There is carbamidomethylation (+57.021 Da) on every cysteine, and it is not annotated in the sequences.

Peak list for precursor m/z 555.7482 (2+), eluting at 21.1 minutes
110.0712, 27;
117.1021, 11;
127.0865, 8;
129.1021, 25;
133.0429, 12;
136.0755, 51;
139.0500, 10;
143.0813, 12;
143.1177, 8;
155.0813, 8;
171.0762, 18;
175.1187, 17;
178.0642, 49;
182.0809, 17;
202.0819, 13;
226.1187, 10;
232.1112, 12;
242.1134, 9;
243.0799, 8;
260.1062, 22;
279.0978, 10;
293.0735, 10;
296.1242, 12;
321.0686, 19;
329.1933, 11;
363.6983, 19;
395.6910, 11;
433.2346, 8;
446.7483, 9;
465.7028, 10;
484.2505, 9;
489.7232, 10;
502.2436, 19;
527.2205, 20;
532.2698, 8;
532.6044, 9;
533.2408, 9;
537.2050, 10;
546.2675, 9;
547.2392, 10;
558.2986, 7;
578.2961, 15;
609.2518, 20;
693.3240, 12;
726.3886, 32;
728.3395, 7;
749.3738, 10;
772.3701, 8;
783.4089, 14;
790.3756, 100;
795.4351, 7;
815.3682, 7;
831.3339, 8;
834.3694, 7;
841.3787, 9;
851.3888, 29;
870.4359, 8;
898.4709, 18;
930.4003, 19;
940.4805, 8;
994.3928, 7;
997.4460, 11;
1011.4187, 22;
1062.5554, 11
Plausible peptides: {"VCKNPESNY": "very strong, 99%"}
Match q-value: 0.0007; From protein: All-trans-retinol dehydrogenase [NAD(+)] ADH1B (ADH1B, P00325); Residues: 103-111; Protein's organism: Homo sapiens; Neutral mass: 1109.482 Da; Stretches of unproven order: K3-N4, P5-E6
Fragment matches: y1 at 182.0809; y2 at 296.1242; y5 at 609.2518; y7 at 851.3888; y8 at 1011.4187; b2 at 260.1062; b4 at 502.2436; b6 at 728.3395; b7 at 815.3682; y2-NH3 at 279.0978; y7-NH3 at 834.3694; y8-NH3 at 994.3928; a2 at 232.1112; p-NH3 2+ at 547.2392; imm(C(cam)) at 133.0429; imm(Y) at 136.0755

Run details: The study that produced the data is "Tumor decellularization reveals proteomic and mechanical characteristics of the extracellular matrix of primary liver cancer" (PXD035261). The sample was taken from Homo sapiens. Protease for the digest: trypsin. The instrument was Orbitrap Fusion Lumos, and the fragmentation method was HCD.